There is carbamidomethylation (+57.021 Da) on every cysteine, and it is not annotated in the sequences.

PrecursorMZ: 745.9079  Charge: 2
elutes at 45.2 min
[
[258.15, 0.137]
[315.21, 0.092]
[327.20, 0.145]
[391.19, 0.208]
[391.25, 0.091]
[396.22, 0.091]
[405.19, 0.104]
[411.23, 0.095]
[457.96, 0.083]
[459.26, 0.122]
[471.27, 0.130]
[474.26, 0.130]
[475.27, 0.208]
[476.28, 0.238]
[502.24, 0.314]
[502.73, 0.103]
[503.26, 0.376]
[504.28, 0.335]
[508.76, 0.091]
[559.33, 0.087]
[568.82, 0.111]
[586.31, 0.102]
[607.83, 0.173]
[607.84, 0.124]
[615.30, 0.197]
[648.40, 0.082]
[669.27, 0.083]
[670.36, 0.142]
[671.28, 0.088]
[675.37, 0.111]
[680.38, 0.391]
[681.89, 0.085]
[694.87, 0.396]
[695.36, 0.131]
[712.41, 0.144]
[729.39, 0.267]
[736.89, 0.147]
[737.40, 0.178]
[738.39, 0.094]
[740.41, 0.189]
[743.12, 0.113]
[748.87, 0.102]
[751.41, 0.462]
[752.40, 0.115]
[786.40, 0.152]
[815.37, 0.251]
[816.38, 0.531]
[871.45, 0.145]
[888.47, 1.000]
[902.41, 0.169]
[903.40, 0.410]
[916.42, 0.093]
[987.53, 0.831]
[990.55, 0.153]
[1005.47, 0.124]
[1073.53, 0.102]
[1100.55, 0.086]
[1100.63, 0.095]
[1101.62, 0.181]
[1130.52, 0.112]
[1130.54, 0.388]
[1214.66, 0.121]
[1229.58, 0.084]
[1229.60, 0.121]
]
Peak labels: 680.38 [y5], 751.41 [y6 +A], 888.47 [y7 +H], 987.53 [y8 +V], 1100.63 [y9 +I], 1214.66 [y10 +N], 607.84 [y10++], 391.19 [b3 +YLN], 504.28 [b4 +I], 740.41 [b6 +VH], 871.45 [y7-NH3], 712.41 [a6], 737.40 [p-NH3++]
Match: YLNIVHATQLYR (almost certain)
PTMs: none
Cleavages seen: 6 of 11
Source protein: C-X-C chemokine receptor type 3 (CXCR3, P49682)
Residues: 150-161
Residues whose order the peaks leave open: Y1-L2, T8-R12

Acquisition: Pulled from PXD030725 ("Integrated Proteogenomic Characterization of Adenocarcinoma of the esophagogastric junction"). The biological source of the sample is Homo sapiens. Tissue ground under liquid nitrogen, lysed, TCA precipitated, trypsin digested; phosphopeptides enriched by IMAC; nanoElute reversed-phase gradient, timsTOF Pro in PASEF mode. Sample conditions: material: esophagogastric junction tissue. For digestion, trypsin was used.